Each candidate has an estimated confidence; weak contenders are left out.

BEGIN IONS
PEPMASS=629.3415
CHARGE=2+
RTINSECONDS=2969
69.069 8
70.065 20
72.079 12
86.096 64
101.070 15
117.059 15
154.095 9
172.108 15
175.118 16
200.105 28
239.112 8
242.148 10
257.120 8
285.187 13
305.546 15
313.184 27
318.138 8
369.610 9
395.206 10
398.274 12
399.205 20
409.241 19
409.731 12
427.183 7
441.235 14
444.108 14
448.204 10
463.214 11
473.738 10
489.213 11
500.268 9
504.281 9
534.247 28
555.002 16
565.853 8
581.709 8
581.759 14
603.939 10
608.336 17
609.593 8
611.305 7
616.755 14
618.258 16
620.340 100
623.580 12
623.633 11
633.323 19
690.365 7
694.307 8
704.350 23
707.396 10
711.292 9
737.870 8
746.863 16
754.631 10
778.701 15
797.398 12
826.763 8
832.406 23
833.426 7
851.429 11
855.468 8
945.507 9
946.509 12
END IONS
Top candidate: QALLQAVAGDGSK (confidence 0.99)
Elemental formula: C53H92N16O19
Calculated monoisotopic mass: 1256.6725 Da
Precursor mass error: -3.2 ppm
Explained intensity: 47%
Protein match: ThiJ/PfpI domain protein (thiJ, I3R3I5)
Precursor neutral mass: 1256.668 Da
Residues whose order the peaks leave open: Q1-A2, G9-K13
Peaks accounted for:
* 463.214 = y5
* 534.247 = y6
* 633.323 = y7
* 704.350 = y8
* 832.406 = y9
* 945.507 = y10
* 200.105 = b2
* 313.184 = b3
* 409.241 = b4-NH3
* 608.336 = b6-NH3
* 707.396 = b7-NH3
* 101.070 = a1
* 172.108 = a2
* 285.187 = a3
* 620.340 = precursor-H2O^2+
* 242.148 = int LQ
* 72.079 = imm(V)
* 86.096 = imm(L/I)

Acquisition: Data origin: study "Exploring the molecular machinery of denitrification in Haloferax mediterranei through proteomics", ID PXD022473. The sample analysed here came from Haloferax mediterranei ATCC 33500. Sample conditions: strain: R-4 (ATCC 33500); material: membrane fraction (detergent micelles); genotype: wild type; treatment: anaerobic with 50 mM nitrate (denitrifying); time: 6 days anaerobic incubation; medium: 20% salt water with 0.5% yeast extract; extract: Triton X-100 solubilised membrane proteins; method: reversed-phase peptide LC, positive ESI QTOF, Auto MS/MS. Digestion of the proteins employed trypsin. Fragmentation by CID.